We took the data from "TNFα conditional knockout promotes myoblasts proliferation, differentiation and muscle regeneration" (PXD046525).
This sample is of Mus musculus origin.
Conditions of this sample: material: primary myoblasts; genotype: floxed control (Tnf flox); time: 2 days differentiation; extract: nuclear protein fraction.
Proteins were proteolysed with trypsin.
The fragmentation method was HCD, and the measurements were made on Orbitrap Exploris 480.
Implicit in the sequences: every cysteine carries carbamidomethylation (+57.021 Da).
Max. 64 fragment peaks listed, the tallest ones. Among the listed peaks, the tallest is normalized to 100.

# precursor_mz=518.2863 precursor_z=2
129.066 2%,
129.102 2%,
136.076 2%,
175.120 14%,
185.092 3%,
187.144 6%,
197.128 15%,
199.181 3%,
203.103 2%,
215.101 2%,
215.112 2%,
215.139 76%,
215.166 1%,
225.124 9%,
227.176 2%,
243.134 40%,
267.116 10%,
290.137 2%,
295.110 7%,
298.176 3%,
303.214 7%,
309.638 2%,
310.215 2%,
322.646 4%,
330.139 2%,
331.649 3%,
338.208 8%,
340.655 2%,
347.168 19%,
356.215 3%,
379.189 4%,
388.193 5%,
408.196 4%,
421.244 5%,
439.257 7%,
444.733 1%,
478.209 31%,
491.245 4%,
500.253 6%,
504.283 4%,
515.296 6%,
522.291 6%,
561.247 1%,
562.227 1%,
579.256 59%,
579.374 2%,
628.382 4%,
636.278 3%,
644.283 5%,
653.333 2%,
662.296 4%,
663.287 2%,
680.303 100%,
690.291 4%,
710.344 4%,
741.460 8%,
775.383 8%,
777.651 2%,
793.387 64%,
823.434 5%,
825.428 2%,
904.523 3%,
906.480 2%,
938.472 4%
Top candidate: MYLLPDKR (high, 90%)
Modifications: none
Precursor error: -0.2 ppm
Share of listed intensity explained: 10%
Backbone bonds with an ion: 6 of 7
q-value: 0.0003
Organism: Mus musculus
Ion assignments: 175.120 -> y1, 267.116 -> a2, 741.460 -> y6, 303.214 -> y2, 295.110 -> b2, 515.296 -> y4, 628.382 -> y5, 408.196 -> b3, 904.523 -> y7, 136.076 -> imm. Y
Probably co-isolated: ELLTTMGDR (2+, m/z 518.26): 243.134 -> b2, 347.168 -> y3, 356.215 -> b3, 478.209 -> y4, 579.256 -> y5, 680.303 -> y6, 793.387 -> y7